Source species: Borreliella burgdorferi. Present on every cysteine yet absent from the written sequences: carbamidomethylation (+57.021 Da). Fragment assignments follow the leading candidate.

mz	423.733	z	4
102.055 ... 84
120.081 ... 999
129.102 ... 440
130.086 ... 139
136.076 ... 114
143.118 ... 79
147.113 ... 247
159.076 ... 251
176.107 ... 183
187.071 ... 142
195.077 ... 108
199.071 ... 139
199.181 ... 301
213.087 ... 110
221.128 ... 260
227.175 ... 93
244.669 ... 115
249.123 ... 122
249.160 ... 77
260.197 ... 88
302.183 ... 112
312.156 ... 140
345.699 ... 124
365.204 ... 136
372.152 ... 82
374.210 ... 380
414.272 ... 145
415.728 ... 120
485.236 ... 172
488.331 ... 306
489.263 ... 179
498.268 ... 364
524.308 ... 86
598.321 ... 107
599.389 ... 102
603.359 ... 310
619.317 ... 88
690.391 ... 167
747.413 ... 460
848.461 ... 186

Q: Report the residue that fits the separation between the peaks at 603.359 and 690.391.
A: A residue mass of 87.032, that of serine (S), matches the observed gap of 87.032.

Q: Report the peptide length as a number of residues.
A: 17 residues long.

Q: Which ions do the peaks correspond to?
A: y1 +K (147.113), y4 +GKR (488.331), y4^2 (244.669), y5 +N(+0.98) (603.359), y5^2 (302.183), y6 +S (690.391), y6^2 (345.699), y7 +G (747.413), y7^2 (374.210), y8 +T (848.461), y9^2 +F (498.268), b2 +LI (227.175), b7 (598.321), y1-18 (129.102), y1-17 (130.086), y7-18^2 (365.204), y8-18^2 (415.728), a2 (199.181), int(TG) (159.076), int(DA) (187.071), int(FT-28) (221.128), int(FT) (249.123), F immonium (120.081)

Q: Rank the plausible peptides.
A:
1. LIDAAGGVFTGSN(+0.98)GKRK (99%)

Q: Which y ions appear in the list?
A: y1, y4, y5, y6, y7, y8 and y9.

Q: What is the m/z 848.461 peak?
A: It is y8 at m/z 848.461: the last 8 residues (TGSNGKRK), charge 1+.

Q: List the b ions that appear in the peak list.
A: b2 and b7.

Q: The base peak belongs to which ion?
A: That's F immonium at m/z 120.081, in other words the immonium ion of phenylalanine.